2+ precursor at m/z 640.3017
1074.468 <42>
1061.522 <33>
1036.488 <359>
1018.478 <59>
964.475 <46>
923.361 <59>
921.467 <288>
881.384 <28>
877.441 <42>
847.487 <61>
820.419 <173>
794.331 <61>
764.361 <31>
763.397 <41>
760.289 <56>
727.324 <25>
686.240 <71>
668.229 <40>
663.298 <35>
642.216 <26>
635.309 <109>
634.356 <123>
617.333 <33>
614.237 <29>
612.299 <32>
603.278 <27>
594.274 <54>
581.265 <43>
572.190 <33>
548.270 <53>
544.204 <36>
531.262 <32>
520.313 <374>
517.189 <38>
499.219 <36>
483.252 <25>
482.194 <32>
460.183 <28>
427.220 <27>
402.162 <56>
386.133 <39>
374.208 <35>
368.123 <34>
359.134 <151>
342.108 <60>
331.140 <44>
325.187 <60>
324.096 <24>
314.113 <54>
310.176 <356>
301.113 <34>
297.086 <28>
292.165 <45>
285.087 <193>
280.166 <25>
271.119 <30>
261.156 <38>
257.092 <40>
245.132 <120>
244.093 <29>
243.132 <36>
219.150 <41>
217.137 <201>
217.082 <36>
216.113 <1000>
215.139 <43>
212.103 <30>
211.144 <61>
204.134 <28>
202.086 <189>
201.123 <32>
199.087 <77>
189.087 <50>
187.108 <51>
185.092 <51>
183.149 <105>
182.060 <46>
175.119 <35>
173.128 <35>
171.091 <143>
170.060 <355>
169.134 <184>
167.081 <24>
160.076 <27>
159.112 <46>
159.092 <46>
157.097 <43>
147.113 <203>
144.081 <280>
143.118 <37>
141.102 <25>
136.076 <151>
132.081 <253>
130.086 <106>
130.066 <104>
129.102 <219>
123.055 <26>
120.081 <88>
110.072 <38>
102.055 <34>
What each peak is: 147.11 is y1 | 310.18 is y2 | 520.31 is y4 | 634.36 is y5 | 763.40 is y6 | 820.42 is y7 | 921.47 is y8 | 1036.49 is y9 | 359.13 is b2 | 460.18 is b3 | 760.29 is b6 | 129.10 is y1-H2O | 130.09 is y1-NH3 | 292.17 is y2-H2O | 617.33 is y5-NH3 | 1018.48 is y9-H2O | 216.11 is a1 | 331.14 is a2 | 183.15 is internal PI-CO | 189.09 is internal DT-CO | 211.14 is internal PI | 212.10 is internal NP | 217.08 is internal DT | 244.09 is internal EN | 301.11 is internal GEN | 325.19 is internal NPI | 374.21 is internal PIY | 402.16 is internal TGEN | 102.06 is imm(E) | 136.08 is imm(Y) | 159.09 is imm(W)
Shortlist:
  (cam)-WDTGENPIYK - 85%
  something else - 15%
Modifications: carbamidomethylation on the N-terminus; Mass error: +0.6 ppm; Intensity explained: 50%; Backbone bonds with an ion: 8 of 9; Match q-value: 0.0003; Order not fixed by the main ion series: P7-I8

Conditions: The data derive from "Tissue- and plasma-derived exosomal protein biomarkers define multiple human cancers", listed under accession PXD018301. The study covers Homo sapiens and Mus musculus. Experimental condition: strain: 4T1 (breast cancer cell line); material: exosomes from cell culture supernatant; extract: sequential ultracentrifugation, tryptic digest. The digestion used trypsin. Which fragmentation method? HCD.